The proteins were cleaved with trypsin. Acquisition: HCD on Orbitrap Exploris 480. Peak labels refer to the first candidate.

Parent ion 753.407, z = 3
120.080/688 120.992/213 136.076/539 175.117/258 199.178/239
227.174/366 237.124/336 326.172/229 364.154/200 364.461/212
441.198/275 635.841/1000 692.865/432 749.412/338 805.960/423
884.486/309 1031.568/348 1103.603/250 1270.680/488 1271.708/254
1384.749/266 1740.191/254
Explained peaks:
635.841: y12(2+)
120.080: imm(F)
1270.680: y12
692.865: y13(2+)
805.960: y15(2+)
227.174: internal IL
1031.568: y9
749.412: y14(2+)
884.486: y8
1384.749: y13
175.117: y1
199.178: internal IL-28
Assignment: GNTDFILINPAAFTHTSVALR
Assignment confidence: very likely, 90%
PTMs: none | Bonds covered: 7 of 20 | Measured neutral mass: 2257.199 Da